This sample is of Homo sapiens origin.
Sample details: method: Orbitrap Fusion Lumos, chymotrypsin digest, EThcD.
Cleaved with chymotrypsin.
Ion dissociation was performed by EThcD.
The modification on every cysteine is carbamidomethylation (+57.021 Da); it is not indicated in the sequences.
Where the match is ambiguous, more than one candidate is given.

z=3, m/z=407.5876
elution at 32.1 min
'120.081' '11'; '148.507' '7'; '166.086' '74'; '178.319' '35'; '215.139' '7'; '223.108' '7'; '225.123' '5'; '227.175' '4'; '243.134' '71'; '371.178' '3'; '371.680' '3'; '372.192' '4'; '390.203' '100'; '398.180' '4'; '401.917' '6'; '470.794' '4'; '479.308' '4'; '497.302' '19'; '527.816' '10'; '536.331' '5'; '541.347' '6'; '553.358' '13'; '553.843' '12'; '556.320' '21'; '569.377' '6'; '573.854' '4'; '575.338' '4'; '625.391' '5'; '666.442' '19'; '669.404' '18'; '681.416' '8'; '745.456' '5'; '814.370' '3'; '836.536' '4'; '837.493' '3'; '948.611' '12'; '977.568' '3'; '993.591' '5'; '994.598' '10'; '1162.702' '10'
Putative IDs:
1. QQKPGLAPRLL, 0.99
Mods: none
Chemical formula: C55H97N17O14
Theoretical neutral mass: 1219.7401 Da
Mass error: +0.7 ppm
Share of listed intensity explained: 24%
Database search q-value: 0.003
Observed mass: 1219.741 Da
Fragment ions: 227.175 (y2-H2O), 497.302 (c9(2+)), 553.358 (z5), 553.843 (c10(2+)), 556.320 (c5), 569.377 (y5), 666.442 (z6), 669.404 (c6), 836.536 (y8), 837.493 (c8), 948.611 (z9), 993.591 (c9)